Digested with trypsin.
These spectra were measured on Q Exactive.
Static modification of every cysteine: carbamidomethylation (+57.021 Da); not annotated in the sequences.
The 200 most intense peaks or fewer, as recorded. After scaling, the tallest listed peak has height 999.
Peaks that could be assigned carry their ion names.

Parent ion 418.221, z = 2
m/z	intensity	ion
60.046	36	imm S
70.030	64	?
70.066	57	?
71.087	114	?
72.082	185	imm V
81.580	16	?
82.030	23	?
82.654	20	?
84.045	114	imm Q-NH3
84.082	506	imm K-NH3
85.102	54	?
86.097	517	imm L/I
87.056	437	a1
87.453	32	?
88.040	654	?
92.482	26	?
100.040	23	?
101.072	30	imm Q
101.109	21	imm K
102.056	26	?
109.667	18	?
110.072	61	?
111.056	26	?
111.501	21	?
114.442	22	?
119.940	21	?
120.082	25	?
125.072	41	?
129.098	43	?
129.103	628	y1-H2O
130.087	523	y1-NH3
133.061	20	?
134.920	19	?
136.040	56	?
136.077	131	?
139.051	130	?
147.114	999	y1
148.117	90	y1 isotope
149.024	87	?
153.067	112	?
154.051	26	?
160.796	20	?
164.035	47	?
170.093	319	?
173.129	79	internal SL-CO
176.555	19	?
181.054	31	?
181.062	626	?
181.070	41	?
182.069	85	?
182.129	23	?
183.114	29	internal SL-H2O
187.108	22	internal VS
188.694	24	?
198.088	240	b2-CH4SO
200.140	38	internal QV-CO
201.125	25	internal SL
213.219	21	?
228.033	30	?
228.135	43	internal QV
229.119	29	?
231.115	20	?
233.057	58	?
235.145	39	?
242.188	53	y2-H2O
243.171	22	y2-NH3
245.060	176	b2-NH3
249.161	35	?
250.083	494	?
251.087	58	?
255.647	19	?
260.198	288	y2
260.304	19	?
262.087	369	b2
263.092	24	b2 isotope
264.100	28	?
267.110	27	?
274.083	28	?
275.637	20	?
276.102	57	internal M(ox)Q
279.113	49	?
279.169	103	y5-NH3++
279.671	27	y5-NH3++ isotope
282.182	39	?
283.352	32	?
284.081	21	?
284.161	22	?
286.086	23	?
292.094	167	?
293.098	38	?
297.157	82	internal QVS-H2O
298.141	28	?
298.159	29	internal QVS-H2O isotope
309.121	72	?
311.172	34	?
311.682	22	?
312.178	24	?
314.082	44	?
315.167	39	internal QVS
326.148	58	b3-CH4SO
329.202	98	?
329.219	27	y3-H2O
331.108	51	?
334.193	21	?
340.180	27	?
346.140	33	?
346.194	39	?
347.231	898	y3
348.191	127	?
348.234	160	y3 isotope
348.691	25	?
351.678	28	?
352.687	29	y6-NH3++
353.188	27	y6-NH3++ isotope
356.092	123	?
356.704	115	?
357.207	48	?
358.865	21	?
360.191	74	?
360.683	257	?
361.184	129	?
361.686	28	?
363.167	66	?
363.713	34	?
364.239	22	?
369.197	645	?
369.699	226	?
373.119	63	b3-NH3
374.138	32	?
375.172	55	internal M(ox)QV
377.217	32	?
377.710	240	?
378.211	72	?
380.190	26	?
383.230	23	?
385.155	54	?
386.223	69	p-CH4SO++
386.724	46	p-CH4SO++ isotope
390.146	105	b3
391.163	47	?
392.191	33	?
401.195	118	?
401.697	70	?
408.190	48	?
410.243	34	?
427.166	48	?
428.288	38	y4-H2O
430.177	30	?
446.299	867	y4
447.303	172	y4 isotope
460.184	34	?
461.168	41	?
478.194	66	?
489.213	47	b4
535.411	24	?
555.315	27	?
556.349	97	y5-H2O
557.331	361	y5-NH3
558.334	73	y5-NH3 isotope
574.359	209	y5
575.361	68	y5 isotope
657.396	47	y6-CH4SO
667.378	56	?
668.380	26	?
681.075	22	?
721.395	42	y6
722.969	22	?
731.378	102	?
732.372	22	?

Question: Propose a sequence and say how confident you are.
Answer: NM(ox)QVSLK
Reliability: firm

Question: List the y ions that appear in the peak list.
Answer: y1, y2, y3, y4, y5 and y6.

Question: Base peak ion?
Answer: The m/z 147.114 peak is y1, meaning the last residue (K), charge 1+.

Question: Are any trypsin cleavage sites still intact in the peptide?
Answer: Count: 0.